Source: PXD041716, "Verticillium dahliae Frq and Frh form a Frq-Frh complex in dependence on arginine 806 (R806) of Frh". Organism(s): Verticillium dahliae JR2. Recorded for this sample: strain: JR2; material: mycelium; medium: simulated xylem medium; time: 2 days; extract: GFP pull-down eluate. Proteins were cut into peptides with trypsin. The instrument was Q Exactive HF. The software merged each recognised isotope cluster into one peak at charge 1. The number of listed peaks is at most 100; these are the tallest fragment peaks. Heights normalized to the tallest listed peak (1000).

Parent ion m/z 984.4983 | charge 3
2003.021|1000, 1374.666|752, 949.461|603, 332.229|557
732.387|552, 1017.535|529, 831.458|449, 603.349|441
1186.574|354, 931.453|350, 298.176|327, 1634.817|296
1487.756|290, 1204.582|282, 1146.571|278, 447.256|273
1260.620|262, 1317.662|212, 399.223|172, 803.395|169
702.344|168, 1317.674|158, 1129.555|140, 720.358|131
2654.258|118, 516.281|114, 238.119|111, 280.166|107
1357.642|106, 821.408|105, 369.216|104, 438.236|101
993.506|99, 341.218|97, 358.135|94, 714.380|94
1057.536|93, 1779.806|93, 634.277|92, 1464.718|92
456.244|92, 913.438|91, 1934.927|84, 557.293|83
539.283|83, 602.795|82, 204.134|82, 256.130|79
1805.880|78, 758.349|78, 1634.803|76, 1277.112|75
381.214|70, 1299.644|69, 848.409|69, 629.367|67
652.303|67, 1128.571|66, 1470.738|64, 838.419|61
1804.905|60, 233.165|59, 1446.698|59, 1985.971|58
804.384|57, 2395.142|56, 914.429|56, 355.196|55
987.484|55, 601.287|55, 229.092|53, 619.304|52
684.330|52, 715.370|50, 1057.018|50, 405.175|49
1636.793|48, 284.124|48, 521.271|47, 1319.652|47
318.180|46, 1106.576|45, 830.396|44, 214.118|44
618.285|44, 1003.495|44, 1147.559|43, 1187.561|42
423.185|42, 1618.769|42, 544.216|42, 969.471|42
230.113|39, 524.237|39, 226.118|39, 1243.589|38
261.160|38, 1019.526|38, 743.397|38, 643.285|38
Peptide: TPVTGTYTQPTGLFINNEWVEGVDKK[+57.0215]
ID confidence: long shot
Other contenders: PTVTGTYTQPTGLFINNEWVEGVDK[+57.0215]K (long shot); TPVTGTYTQPTGLFINNEWVEGVDK[+57.0215]K (long shot)
Observed mass: 2950.473 Da
Peaks accounted for for the first candidate: 204.13 [y1], 226.12 [int(QP)], 229.09 [int(NN)], 230.11 [int(TQ)], 233.17 [int(LF-CO)], 238.12 [int(PTG-H2O)], 256.13 [int(PTG)], 261.16 [int(LF)], 280.17 [b3-H2O], 298.18 [b3], 318.18 [int(GLF)], 332.23 [y2], 355.20 [int(PVTG)], 358.14 [int(NNE)], 369.22 [int(PTGL)], 381.21 [b4-H2O], 399.22 [b4], 423.19 [int(TGTY)], 438.24 [b5-H2O], 447.26 [y3], 456.24 [b5], 516.28 [int(PTGLF)], 539.28 [b6-H2O], 544.22 [int(NNEW)], 557.29 [b6], 603.35 [y5], 619.30 [int(PVTGTY)], 629.37 [int(PTGLFI)], 702.34 [b7-H2O], 714.38 [y6-H2O], 715.37 [y6-NH3], 720.36 [b7], 732.39 [y6], 803.40 [b8-H2O], 821.41 [b8], 831.46 [y7], 931.45 [b9-H2O], 949.46 [b9], 993.51 [y17-NH3++], 1017.54 [y8], 1057.54 [y18-NH3++], 1128.57 [y9-H2O], 1129.56 [b11-H2O], 1146.57 [y9], 1147.56 [b11], 1186.57 [b12-H2O], 1187.56 [b12-NH3], 1204.58 [b12], 1243.59 [y10-NH3], 1260.62 [y10], 1299.64 [b13-H2O], 1317.67 [b13], 1357.64 [y11-NH3], 1374.67 [y11], 1464.72 [b14], 1470.74 [y12-NH3], 1487.76 [y12], 1634.82 [y13], 1804.91 [y15], 1934.93 [b18], 1985.97 [y17-NH3], 2003.02 [y17]